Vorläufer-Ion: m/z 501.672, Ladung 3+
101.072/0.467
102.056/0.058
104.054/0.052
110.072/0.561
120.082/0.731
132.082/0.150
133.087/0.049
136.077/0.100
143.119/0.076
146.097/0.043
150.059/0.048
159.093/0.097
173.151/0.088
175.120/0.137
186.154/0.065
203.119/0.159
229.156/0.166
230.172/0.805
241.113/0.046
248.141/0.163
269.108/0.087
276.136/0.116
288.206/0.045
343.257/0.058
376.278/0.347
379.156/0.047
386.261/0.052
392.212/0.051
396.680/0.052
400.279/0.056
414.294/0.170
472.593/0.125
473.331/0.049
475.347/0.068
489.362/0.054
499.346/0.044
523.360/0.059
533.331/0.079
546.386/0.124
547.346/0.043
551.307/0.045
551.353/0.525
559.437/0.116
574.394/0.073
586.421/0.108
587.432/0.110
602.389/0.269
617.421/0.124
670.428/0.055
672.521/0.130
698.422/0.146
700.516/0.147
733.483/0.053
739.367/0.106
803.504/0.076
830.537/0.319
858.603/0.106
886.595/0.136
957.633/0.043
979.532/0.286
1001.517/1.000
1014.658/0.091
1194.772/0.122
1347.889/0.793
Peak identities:
cleaved tag	230.172
y1	376.278
b2	700.516
b3	886.595
a2	672.521
y3	546.386
y4	617.421
a1	559.437
b1	587.432
a3	858.603
imm(W)	159.093
b5	1014.658
y5	803.504
y2	489.362
b4	957.633
Plausible peptides:
- [TMT6plex]-K[TMT6plex]LWAGIK[TMT6plex] - 95%
Modifications: a TMT 6/10/11-plex tag on the N-terminus, a TMT 6/10/11-plex tag on K1 and a TMT 6/10/11-plex tag on K7
Theoretical neutral mass: 1501.9953 Da
Bond coverage: 6 of 6
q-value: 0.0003
Precursor neutral mass: 1501.994 Da

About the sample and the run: Sampled organism(s): Cupriavidus necator H16. Experimental condition: strain: H16; material: cells. Peptides were produced with trypsin as the protease. Note that the instrument was Q Exactive. Fragments with a clear isotope pattern were recalculated as singly charged ions.